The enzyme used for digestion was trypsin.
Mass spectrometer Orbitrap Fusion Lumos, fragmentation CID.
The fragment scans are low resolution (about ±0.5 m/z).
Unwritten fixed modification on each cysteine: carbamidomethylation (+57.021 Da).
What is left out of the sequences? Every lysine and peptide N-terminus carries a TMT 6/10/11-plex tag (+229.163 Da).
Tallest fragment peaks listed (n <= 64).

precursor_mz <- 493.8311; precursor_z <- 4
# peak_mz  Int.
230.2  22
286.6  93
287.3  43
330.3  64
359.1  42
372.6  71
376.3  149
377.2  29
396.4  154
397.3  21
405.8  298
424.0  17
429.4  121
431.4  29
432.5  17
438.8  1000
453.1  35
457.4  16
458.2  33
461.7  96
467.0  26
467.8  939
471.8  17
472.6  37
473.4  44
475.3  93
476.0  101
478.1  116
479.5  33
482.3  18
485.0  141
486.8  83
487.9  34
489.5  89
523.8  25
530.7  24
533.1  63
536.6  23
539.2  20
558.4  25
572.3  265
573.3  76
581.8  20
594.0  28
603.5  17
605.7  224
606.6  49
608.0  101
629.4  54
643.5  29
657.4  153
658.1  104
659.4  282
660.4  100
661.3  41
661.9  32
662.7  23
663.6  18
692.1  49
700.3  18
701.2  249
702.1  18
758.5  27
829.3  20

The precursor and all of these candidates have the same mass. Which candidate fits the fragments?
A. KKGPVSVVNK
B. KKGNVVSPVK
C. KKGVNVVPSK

Chosen: B (KKGNVVSPVK). b and y ion matches: 7 for A, 19 for B and 12 for C.

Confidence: 0.99
Identified fragments:
y1 376.3
y2 475.3
y3 572.3
y3²⁺ 286.6
y4 659.4
y5 758.5
y6²⁺ 429.4
y7²⁺ 486.8
b5²⁺ 608.0
b5³⁺ 405.8
b6²⁺ 657.4
b6³⁺ 438.8
b7²⁺ 701.2
b7³⁺ 467.8
p-H2O⁴⁺ 489.5
y1 iso1 377.2
y3 iso1 573.3
y4 iso1 660.4